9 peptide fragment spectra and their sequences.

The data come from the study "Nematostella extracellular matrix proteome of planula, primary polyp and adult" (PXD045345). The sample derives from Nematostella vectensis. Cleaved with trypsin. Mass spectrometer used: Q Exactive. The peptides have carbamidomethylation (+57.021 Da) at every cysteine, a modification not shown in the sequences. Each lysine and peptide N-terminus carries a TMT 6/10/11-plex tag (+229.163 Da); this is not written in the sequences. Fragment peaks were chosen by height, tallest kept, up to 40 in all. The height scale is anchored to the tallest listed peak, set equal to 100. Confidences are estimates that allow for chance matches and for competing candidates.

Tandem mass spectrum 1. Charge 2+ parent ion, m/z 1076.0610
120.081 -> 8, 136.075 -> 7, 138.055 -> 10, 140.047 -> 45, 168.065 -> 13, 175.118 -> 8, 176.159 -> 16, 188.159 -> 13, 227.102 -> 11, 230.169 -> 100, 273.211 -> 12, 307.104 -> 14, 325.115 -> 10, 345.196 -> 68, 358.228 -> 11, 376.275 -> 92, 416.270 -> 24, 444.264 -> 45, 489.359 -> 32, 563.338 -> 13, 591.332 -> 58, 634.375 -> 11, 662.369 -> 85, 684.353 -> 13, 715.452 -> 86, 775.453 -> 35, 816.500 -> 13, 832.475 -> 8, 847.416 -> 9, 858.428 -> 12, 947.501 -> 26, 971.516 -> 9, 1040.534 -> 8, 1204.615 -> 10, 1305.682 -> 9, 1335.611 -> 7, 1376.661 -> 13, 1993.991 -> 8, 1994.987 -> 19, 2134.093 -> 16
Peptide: DVFAIGDCNNTPEIK
P(correct): 0.99
Error: -0.4 ppm
Protein match: Ferroptosis suppressor protein 1 (NEMVEDRAFT_v1g162458, A7RTD8)
Fragment matches:
120.081 -> 8 Imm-F, 136.075 -> 7 unassigned, 138.055 -> 10 unassigned, 140.047 -> 45 unassigned, 168.065 -> 13 unassigned, 175.118 -> 8 unassigned, 176.159 -> 16 unassigned, 188.159 -> 13 unassigned, 227.102 -> 11 PE internal, 230.169 -> 100 whole tag, 273.211 -> 12 unassigned, 307.104 -> 14 unassigned, 325.115 -> 10 unassigned, 345.196 -> 68 b1, 358.228 -> 11 unassigned, 376.275 -> 92 y1, 416.270 -> 24 a2, 444.264 -> 45 b2, 489.359 -> 32 y2, 563.338 -> 13 a3, 591.332 -> 58 b3, 634.375 -> 11 a4, 662.369 -> 85 b4, 684.353 -> 13 unassigned, 715.452 -> 86 y4, 775.453 -> 35 b5, 816.500 -> 13 y5, 832.475 -> 8 b6, 847.416 -> 9 unassigned, 858.428 -> 12 unassigned, 947.501 -> 26 b7, 971.516 -> 9 unassigned, 1040.534 -> 8 unassigned, 1204.615 -> 10 y8, 1305.682 -> 9 unassigned, 1335.611 -> 7 b10, 1376.661 -> 13 y10, 1993.991 -> 8 unassigned, 1994.987 -> 19 unassigned, 2134.093 -> 16 unassigned

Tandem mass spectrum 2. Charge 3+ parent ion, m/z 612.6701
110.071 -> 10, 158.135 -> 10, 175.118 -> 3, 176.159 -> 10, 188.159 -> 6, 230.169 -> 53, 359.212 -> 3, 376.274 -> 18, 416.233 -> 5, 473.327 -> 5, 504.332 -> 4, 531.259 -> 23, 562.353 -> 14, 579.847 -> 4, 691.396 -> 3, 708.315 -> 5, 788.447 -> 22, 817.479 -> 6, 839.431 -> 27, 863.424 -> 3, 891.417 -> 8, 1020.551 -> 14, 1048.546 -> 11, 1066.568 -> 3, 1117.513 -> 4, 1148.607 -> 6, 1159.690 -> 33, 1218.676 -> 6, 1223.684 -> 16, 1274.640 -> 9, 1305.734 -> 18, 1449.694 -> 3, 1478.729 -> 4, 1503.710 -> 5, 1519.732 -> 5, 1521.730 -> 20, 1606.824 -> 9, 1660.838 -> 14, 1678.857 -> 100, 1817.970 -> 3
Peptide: GEDCKPEWK
P(correct): 0.99
Error: +1.6 ppm
Protein match: Guanidinoacetate N-methyltransferase (NEMVEDRAFT_v1g89249, A7RQ42)
Fragment matches:
110.071 -> 10 unassigned, 158.135 -> 10 unassigned, 175.118 -> 3 unassigned, 176.159 -> 10 unassigned, 188.159 -> 6 unassigned, 230.169 -> 53 whole tag, 359.212 -> 3 unassigned, 376.274 -> 18 y1, 416.233 -> 5 b2, 473.327 -> 5 unassigned, 504.332 -> 4 unassigned, 531.259 -> 23 b3, 562.353 -> 14 y2, 579.847 -> 4 unassigned, 691.396 -> 3 y3, 708.315 -> 5 unassigned, 788.447 -> 22 y4, 817.479 -> 6 unassigned, 839.431 -> 27 unassigned, 863.424 -> 3 unassigned, 891.417 -> 8 unassigned, 1020.551 -> 14 a5, 1048.546 -> 11 b5, 1066.568 -> 3 unassigned, 1117.513 -> 4 unassigned, 1148.607 -> 6 unassigned, 1159.690 -> 33 unassigned, 1218.676 -> 6 unassigned, 1223.684 -> 16 unassigned, 1274.640 -> 9 b7, 1305.734 -> 18 y6, 1449.694 -> 3 unassigned, 1478.729 -> 4 unassigned, 1503.710 -> 5 unassigned, 1519.732 -> 5 unassigned, 1521.730 -> 20 unassigned, 1606.824 -> 9 unassigned, 1660.838 -> 14 unassigned, 1678.857 -> 100 unassigned, 1817.970 -> 3 unassigned

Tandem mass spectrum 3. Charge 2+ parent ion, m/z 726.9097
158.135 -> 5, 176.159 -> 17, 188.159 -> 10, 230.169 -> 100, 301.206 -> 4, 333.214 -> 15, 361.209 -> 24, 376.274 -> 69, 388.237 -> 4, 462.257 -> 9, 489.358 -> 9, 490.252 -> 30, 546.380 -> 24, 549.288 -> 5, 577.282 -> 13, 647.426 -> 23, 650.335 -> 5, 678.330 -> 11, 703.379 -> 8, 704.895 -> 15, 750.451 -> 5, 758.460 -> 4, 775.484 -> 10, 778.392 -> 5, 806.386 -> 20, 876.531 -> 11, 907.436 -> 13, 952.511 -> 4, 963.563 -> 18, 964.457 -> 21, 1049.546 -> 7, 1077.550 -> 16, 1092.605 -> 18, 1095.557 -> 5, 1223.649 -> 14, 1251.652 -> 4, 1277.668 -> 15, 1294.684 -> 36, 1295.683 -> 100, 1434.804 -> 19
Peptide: MESTQTGIK
P(correct): 0.99
Error: -0.8 ppm
Protein match: ZU5 domain-containing protein (NEMVEDRAFT_v1g92223, A7RSW5)
Fragment matches:
158.135 -> 5 unassigned, 176.159 -> 17 unassigned, 188.159 -> 10 unassigned, 230.169 -> 100 whole tag, 301.206 -> 4 unassigned, 333.214 -> 15 a1, 361.209 -> 24 b1, 376.274 -> 69 y1, 388.237 -> 4 unassigned, 462.257 -> 9 a2, 489.358 -> 9 y2, 490.252 -> 30 b2, 546.380 -> 24 y3, 549.288 -> 5 a3, 577.282 -> 13 b3, 647.426 -> 23 y4, 650.335 -> 5 a4, 678.330 -> 11 b4, 703.379 -> 8 unassigned, 704.895 -> 15 unassigned, 750.451 -> 5 unassigned, 758.460 -> 4 y5-17, 775.484 -> 10 y5, 778.392 -> 5 a5, 806.386 -> 20 b5, 876.531 -> 11 y6, 907.436 -> 13 b6, 952.511 -> 4 unassigned, 963.563 -> 18 y7, 964.457 -> 21 b7, 1049.546 -> 7 a8, 1077.550 -> 16 b8, 1092.605 -> 18 y8, 1095.557 -> 5 unassigned, 1223.649 -> 14 unassigned, 1251.652 -> 4 unassigned, 1277.668 -> 15 unassigned, 1294.684 -> 36 unassigned, 1295.683 -> 100 unassigned, 1434.804 -> 19 unassigned

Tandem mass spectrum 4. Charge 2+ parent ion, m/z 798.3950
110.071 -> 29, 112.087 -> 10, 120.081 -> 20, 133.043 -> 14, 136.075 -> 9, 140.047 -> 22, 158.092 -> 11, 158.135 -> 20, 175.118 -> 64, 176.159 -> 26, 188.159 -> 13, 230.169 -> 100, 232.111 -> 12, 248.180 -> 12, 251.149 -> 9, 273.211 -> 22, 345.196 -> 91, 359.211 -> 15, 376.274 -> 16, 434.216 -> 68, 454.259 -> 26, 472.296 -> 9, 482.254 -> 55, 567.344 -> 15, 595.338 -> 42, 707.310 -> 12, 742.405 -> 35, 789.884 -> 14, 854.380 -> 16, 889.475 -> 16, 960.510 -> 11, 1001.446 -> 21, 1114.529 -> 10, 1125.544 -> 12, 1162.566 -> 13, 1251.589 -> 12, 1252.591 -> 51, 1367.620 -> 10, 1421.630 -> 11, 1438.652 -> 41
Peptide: DHLFFASDCVR
P(correct): 0.99
Error: -0.7 ppm
Protein match: Uncharacterized protein (NEMVEDRAFT_v1g243534, A7S8C3)
Fragment matches:
110.071 -> 29 Imm-H, 112.087 -> 10 Imm-R-17, 120.081 -> 20 Imm-F, 133.043 -> 14 Imm-C(cam), 136.075 -> 9 unassigned, 140.047 -> 22 unassigned, 158.092 -> 11 y1-17, 158.135 -> 20 unassigned, 175.118 -> 64 y1, 176.159 -> 26 unassigned, 188.159 -> 13 unassigned, 230.169 -> 100 whole tag, 232.111 -> 12 unassigned, 248.180 -> 12 unassigned, 251.149 -> 9 HL internal, 273.211 -> 22 unassigned, 345.196 -> 91 b1, 359.211 -> 15 unassigned, 376.274 -> 16 unassigned, 434.216 -> 68 y3, 454.259 -> 26 a2, 472.296 -> 9 unassigned, 482.254 -> 55 b2, 567.344 -> 15 a3, 595.338 -> 42 b3, 707.310 -> 12 y6, 742.405 -> 35 b4, 789.884 -> 14 precursor-17^2, 854.380 -> 16 y7, 889.475 -> 16 b5, 960.510 -> 11 b6, 1001.446 -> 21 y8, 1114.529 -> 10 y9, 1125.544 -> 12 unassigned, 1162.566 -> 13 b8, 1251.589 -> 12 y10, 1252.591 -> 51 unassigned, 1367.620 -> 10 unassigned, 1421.630 -> 11 unassigned, 1438.652 -> 41 unassigned

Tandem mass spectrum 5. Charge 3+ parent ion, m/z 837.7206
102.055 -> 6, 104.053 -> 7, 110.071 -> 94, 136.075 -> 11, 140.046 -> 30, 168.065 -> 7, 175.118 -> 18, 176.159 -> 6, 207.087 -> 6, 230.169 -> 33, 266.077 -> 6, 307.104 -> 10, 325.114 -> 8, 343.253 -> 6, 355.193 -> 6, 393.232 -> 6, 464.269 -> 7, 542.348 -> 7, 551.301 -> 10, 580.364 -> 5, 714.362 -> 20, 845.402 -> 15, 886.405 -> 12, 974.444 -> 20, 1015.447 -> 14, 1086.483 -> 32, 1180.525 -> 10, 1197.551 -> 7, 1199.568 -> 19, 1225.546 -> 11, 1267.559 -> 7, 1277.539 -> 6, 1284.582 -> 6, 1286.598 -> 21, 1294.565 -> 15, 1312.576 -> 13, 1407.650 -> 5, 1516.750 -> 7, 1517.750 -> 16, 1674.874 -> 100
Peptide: YASYMENHSIAECSSIYTR
P(correct): 0.99
Error: -0.4 ppm
Protein match: Pre-mRNA-processing factor 39 (NEMVEDRAFT_v1g11203, A7SSQ6)
Fragment matches:
102.055 -> 6 Imm-E, 104.053 -> 7 Imm-M, 110.071 -> 94 Imm-H, 136.075 -> 11 Imm-Y, 140.046 -> 30 unassigned, 168.065 -> 7 unassigned, 175.118 -> 18 y1, 176.159 -> 6 unassigned, 207.087 -> 6 unassigned, 230.169 -> 33 whole tag, 266.077 -> 6 unassigned, 307.104 -> 10 unassigned, 325.114 -> 8 unassigned, 343.253 -> 6 unassigned, 355.193 -> 6 unassigned, 393.232 -> 6 b1, 464.269 -> 7 b2, 542.348 -> 7 unassigned, 551.301 -> 10 b3, 580.364 -> 5 unassigned, 714.362 -> 20 b4, 845.402 -> 15 b5, 886.405 -> 12 y7, 974.444 -> 20 b6, 1015.447 -> 14 y8, 1086.483 -> 32 y9, 1180.525 -> 10 unassigned, 1197.551 -> 7 a8, 1199.568 -> 19 y10, 1225.546 -> 11 b8, 1267.559 -> 7 unassigned, 1277.539 -> 6 unassigned, 1284.582 -> 6 a9, 1286.598 -> 21 y11, 1294.565 -> 15 b9-18, 1312.576 -> 13 b9, 1407.650 -> 5 b10-18, 1516.750 -> 7 unassigned, 1517.750 -> 16 unassigned, 1674.874 -> 100 unassigned

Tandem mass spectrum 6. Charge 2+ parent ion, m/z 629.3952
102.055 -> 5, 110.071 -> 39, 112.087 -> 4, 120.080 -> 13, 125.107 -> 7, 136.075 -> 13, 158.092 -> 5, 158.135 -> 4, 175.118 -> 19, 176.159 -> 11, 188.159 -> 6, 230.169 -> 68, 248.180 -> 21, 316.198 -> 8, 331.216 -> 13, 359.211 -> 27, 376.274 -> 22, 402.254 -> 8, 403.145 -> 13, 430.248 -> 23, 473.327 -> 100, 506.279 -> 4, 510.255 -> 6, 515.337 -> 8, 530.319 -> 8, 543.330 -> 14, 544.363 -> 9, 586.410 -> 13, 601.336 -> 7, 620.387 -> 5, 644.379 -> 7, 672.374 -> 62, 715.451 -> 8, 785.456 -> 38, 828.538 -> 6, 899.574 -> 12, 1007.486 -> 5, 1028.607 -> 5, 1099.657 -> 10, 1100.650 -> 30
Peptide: EALEIPK
P(correct): 0.99
Error: +1.0 ppm
Protein match: phosphoinositide 5-phosphatase (NEMVEDRAFT_v1g174916, A7SW33)
Fragment matches:
102.055 -> 5 Imm-E, 110.071 -> 39 unassigned, 112.087 -> 4 unassigned, 120.080 -> 13 unassigned, 125.107 -> 7 unassigned, 136.075 -> 13 unassigned, 158.092 -> 5 unassigned, 158.135 -> 4 unassigned, 175.118 -> 19 unassigned, 176.159 -> 11 unassigned, 188.159 -> 6 unassigned, 230.169 -> 68 whole tag, 248.180 -> 21 unassigned, 316.198 -> 8 unassigned, 331.216 -> 13 a1, 359.211 -> 27 b1, 376.274 -> 22 y1, 402.254 -> 8 a2, 403.145 -> 13 unassigned, 430.248 -> 23 b2, 473.327 -> 100 y2, 506.279 -> 4 unassigned, 510.255 -> 6 unassigned, 515.337 -> 8 a3, 530.319 -> 8 unassigned, 543.330 -> 14 b3, 544.363 -> 9 unassigned, 586.410 -> 13 y3, 601.336 -> 7 unassigned, 620.387 -> 5 precursor-18^2, 644.379 -> 7 a4, 672.374 -> 62 b4, 715.451 -> 8 y4, 785.456 -> 38 b5, 828.538 -> 6 y5, 899.574 -> 12 y6, 1007.486 -> 5 unassigned, 1028.607 -> 5 unassigned, 1099.657 -> 10 unassigned, 1100.650 -> 30 unassigned

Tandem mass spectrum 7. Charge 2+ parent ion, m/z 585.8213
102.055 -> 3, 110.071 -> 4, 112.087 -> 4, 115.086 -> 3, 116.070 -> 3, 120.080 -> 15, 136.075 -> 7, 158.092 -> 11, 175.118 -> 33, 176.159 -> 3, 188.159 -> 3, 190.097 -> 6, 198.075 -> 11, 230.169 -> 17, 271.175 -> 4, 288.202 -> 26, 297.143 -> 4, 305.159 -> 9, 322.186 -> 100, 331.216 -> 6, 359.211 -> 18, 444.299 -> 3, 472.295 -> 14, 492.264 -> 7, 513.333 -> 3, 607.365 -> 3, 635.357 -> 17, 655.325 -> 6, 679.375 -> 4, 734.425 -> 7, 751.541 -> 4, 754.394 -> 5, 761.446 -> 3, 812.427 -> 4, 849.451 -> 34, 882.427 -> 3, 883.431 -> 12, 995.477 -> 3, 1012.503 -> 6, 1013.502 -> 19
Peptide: FDYVEIR
P(correct): 0.98
Error: -0.3 ppm
Protein match: Uncharacterized protein (NEMVEDRAFT_v1g242231, A7S1N6)
Fragment matches:
102.055 -> 3 Imm-E, 110.071 -> 4 unassigned, 112.087 -> 4 Imm-R-17, 115.086 -> 3 unassigned, 116.070 -> 3 unassigned, 120.080 -> 15 Imm-F, 136.075 -> 7 Imm-Y, 158.092 -> 11 y1-17, 175.118 -> 33 y1, 176.159 -> 3 unassigned, 188.159 -> 3 unassigned, 190.097 -> 6 unassigned, 198.075 -> 11 unassigned, 230.169 -> 17 whole tag, 271.175 -> 4 y2-17, 288.202 -> 26 y2, 297.143 -> 4 unassigned, 305.159 -> 9 unassigned, 322.186 -> 100 unassigned, 331.216 -> 6 unassigned, 359.211 -> 18 unassigned, 444.299 -> 3 unassigned, 472.295 -> 14 unassigned, 492.264 -> 7 b2, 513.333 -> 3 unassigned, 607.365 -> 3 unassigned, 635.357 -> 17 unassigned, 655.325 -> 6 b3, 679.375 -> 4 y5, 734.425 -> 7 unassigned, 751.541 -> 4 unassigned, 754.394 -> 5 b4, 761.446 -> 3 unassigned, 812.427 -> 4 unassigned, 849.451 -> 34 unassigned, 882.427 -> 3 unassigned, 883.431 -> 12 b5, 995.477 -> 3 unassigned, 1012.503 -> 6 unassigned, 1013.502 -> 19 unassigned

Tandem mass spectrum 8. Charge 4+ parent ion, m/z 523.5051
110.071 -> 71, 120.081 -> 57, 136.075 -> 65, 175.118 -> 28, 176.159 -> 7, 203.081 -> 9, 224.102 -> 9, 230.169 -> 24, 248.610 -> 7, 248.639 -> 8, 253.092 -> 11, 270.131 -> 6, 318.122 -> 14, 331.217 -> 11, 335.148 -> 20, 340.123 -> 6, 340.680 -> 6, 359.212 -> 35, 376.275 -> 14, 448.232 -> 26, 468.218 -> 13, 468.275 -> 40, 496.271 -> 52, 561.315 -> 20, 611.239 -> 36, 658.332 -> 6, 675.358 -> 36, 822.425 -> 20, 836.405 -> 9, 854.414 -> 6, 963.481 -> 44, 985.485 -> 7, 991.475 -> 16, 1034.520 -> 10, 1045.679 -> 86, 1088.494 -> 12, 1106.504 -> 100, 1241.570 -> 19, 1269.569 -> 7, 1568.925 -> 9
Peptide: EHPSSSHDYFNLLCR
P(correct): 0.99
Error: +3.4 ppm
Protein match: ubiquitinyl hydrolase 1 (NEMVEDRAFT_v1g172156, A7SMM5)
Fragment matches:
110.071 -> 71 Imm-H, 120.081 -> 57 Imm-F, 136.075 -> 65 Imm-Y, 175.118 -> 28 y1, 176.159 -> 7 unassigned, 203.081 -> 9 unassigned, 224.102 -> 9 unassigned, 230.169 -> 24 whole tag, 248.610 -> 7 unassigned, 248.639 -> 8 b2^2, 253.092 -> 11 HD internal, 270.131 -> 6 unassigned, 318.122 -> 14 y2-17, 331.217 -> 11 a1, 335.148 -> 20 y2, 340.123 -> 6 SHD internal, 340.680 -> 6 b4^2, 359.212 -> 35 b1, 376.275 -> 14 unassigned, 448.232 -> 26 y3, 468.218 -> 13 unassigned, 468.275 -> 40 a2, 496.271 -> 52 b2, 561.315 -> 20 y4, 611.239 -> 36 PSSSHD internal, 658.332 -> 6 y5-17, 675.358 -> 36 y5, 822.425 -> 20 y6, 836.405 -> 9 b6-18, 854.414 -> 6 b6, 963.481 -> 44 a7, 985.485 -> 7 y7, 991.475 -> 16 b7, 1034.520 -> 10 unassigned, 1045.679 -> 86 unassigned, 1088.494 -> 12 b8-18, 1106.504 -> 100 b8, 1241.570 -> 19 a9, 1269.569 -> 7 b9, 1568.925 -> 9 unassigned

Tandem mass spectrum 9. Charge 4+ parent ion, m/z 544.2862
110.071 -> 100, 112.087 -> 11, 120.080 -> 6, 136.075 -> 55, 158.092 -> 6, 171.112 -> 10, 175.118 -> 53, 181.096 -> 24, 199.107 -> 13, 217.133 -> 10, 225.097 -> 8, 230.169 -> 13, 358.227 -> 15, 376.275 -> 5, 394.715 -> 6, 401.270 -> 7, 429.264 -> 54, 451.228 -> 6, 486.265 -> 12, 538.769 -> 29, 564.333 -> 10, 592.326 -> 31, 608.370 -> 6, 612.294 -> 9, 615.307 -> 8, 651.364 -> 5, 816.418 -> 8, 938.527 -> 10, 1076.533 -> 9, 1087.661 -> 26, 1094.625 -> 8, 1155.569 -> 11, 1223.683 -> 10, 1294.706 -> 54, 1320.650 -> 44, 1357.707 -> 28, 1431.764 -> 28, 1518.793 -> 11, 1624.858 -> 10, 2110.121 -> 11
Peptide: GAAYSHAERPLLEM[Oxidation]IDR
P(correct): 0.90
Error: +0.2 ppm
Protein match: 2-hydroxyacyl-CoA lyase 1 (NEMVEDRAFT_v1g170004, A7SFE8)
Fragment matches:
110.071 -> 100 Imm-H, 112.087 -> 11 Imm-R-17, 120.080 -> 6 unassigned, 136.075 -> 55 Imm-Y, 158.092 -> 6 y1-17, 171.112 -> 10 unassigned, 175.118 -> 53 y1, 181.096 -> 24 unassigned, 199.107 -> 13 unassigned, 217.133 -> 10 unassigned, 225.097 -> 8 SH internal, 230.169 -> 13 whole tag, 358.227 -> 15 b2, 376.275 -> 5 unassigned, 394.715 -> 6 unassigned, 401.270 -> 7 a3, 429.264 -> 54 b3, 451.228 -> 6 unassigned, 486.265 -> 12 y4-64, 538.769 -> 29 unassigned, 564.333 -> 10 a4, 592.326 -> 31 b4, 608.370 -> 6 unassigned, 612.294 -> 9 unassigned, 615.307 -> 8 y5-64, 651.364 -> 5 unassigned, 816.418 -> 8 b6, 938.527 -> 10 y8-64, 1076.533 -> 9 unassigned, 1087.661 -> 26 unassigned, 1094.625 -> 8 y9-64, 1155.569 -> 11 b9-17, 1223.683 -> 10 unassigned, 1294.706 -> 54 y11-64, 1320.650 -> 44 unassigned, 1357.707 -> 28 unassigned, 1431.764 -> 28 y12-64, 1518.793 -> 11 y13-64, 1624.858 -> 10 b13, 2110.121 -> 11 unassigned